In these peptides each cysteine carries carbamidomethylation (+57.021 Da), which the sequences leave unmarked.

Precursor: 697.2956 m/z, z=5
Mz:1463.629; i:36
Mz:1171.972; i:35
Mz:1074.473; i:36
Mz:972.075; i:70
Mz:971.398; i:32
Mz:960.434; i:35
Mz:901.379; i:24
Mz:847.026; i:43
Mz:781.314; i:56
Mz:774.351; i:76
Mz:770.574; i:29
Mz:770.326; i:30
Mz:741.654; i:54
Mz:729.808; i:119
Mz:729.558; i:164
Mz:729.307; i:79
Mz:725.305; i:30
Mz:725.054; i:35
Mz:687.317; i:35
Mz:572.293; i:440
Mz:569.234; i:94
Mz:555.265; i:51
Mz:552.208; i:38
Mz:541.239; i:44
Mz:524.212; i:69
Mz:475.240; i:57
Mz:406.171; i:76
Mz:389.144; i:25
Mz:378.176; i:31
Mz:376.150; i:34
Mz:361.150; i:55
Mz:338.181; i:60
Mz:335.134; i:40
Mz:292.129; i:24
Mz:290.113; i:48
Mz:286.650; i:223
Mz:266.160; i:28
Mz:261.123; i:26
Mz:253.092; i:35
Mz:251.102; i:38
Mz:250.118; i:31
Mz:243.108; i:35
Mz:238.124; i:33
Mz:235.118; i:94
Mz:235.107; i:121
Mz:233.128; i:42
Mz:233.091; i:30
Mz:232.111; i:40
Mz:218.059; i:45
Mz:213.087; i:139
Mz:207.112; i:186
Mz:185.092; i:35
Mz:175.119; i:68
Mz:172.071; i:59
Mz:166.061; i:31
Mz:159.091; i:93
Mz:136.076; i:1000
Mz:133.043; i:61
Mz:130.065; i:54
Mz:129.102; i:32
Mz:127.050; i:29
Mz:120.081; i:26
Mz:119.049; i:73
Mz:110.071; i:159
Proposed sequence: YAGNYPDYGCVTYDHKDPYENWSDPHYR
Confidence in the match: very strong, 99%
Chemical formula: C157H204N40O50S
Explained intensity: 78%
Bonds covered: 16 of 27
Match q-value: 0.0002
Protein match: Bm6724 (Bm6724, A0A0I9N5K1)
Residues: 122-149
Taxon: Brugia malayi
Order taken from the database: Y1-A2, P6-D7, G9-V11, T12-D17, P18-E20
Explained peaks:
136.076 Y immonium
572.293 y4
286.650 y4²⁺
207.112 a2
110.071 H immonium
213.087 int PD
235.107 b2
569.234 b5
235.118 int PH
159.091 W immonium
406.171 b4
774.351 y6
972.075 y23³⁺
175.119 y1
133.043 C(cam) immonium
338.181 y2
172.071 int GN
475.240 y3
781.314 b7
741.654 y17³⁺
555.265 y4-NH3
218.059 int GC
541.239 a5
847.026 y20³⁺
233.128 int YP-CO
335.134 int GNY
552.208 b5-NH3
1074.473 y8
1463.629 y11
960.434 y7
687.317 y5
185.092 int PD-CO
243.108 int AGN
253.092 int DH
376.150 int YPD
238.124 y3²⁺
378.176 a4
266.160 int HK
261.123 int YP
389.144 b4-NH3
901.379 y21³⁺
292.129 b3

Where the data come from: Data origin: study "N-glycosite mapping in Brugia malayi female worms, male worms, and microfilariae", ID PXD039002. The sample material stems from Brugia malayi. Proteins were digested with trypsin. Instrument for these spectra: Q Exactive.